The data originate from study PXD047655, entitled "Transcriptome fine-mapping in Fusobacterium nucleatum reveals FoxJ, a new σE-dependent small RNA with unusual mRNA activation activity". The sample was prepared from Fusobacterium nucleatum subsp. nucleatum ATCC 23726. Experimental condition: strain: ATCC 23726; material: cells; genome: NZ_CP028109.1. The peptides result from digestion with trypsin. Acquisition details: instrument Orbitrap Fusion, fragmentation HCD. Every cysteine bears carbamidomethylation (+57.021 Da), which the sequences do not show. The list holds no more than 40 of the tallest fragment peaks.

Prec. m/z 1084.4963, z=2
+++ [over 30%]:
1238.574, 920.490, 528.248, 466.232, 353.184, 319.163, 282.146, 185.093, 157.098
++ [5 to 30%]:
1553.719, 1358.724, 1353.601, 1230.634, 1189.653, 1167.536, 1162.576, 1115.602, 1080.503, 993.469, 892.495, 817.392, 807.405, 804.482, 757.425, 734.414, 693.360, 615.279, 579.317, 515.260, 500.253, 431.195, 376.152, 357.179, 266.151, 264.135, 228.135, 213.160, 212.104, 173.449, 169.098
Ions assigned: 319.163 = y3 +GDK, 466.232 = y4 +F, 579.317 = y5 +L, 693.360 = y6 +N, 807.405 = y7 +N, 993.469 = y9 +GE, 1080.503 = y10 +S, 1167.536 = y11 +S, 1238.574 = y12 +A, 1353.601 = y13 +D, 1553.719 = y15 +SL, 185.093 = b2 +SP, 282.146 = b3 +P, 353.184 = b4 +A, 500.253 = b5 +F, 615.279 = b6 +D, 264.135 = b3-18, 157.098 = a2, 169.098 = internal PA, 228.135 = internal NL, 266.151 = internal PPA, 431.195 = internal PAFD, 528.248 = internal PPAFD
Ranked matches:
1. SPPAFDSLDASSGENNLFGDK, probability 0.99
Molecular formula: C93H138N24O36; Theoretical neutral mass: 2166.9706 Da; Mass error: +3.5 ppm; Explained intensity: 69%; Bonds covered: 15 of 20; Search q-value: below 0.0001; Protein match: BD-FAE-like domain-containing protein (HMPREF0397_0259, D5RAM4); Location: 377-397; Organism: Fusobacterium nucleatum; Residues whose order the peaks leave open: S1-P2, S7-L8, G13-E14, G19-K21